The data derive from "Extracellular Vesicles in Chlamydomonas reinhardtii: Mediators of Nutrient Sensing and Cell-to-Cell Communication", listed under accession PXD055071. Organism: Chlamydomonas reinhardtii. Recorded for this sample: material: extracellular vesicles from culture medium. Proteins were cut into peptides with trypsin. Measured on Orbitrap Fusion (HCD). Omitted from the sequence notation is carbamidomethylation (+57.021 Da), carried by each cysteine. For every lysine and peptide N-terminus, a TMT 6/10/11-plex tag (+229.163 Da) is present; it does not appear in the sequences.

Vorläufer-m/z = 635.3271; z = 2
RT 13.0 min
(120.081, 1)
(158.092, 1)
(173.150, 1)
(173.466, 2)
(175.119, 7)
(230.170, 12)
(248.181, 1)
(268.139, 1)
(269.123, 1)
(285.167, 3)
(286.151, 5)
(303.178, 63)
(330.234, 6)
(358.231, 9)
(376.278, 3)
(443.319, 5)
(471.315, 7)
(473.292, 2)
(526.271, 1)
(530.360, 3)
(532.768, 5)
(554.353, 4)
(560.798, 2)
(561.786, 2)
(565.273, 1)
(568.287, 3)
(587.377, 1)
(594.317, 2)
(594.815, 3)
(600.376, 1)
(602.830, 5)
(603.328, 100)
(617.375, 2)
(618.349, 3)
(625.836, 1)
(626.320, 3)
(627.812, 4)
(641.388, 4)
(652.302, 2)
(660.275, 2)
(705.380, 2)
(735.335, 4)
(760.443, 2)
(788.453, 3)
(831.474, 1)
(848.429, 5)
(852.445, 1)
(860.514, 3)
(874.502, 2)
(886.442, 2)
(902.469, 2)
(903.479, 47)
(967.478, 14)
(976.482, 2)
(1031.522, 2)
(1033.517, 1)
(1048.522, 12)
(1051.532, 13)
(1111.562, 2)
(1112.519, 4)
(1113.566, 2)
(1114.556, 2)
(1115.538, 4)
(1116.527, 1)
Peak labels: y(1) +R = 175.119, y(2) +Q = 303.178, y(4) +FD = 565.273, y(5) +S = 652.302, b(1) +Q = 358.231, b(2) +L = 471.315, b(3) +M[Oxidation] = 618.349, b(4) +S = 705.380, b(5) +F = 852.445, b(6) +D = 967.478, y(1)-NH3 = 158.092, y(2)-H2O = 285.167, y(2)-NH3 = 286.151, y(7)-CH4SO = 848.429, b(3)-CH4SO = 554.353, b(5)-CH4SO = 788.453, b(6)-CH4SO = 903.479, a(1) = 330.234, a(2) = 443.319, prec-CH4SO++ = 603.328, prec-H2O++ = 626.320, immonium F = 120.081, whole tag = 230.170
Best hit: QLM[Oxidation]SFDQR, probability 0.99
Taxon: Chlamydomonas reinhardtii | Observed mass: 1268.640 Da | Order taken from the database: none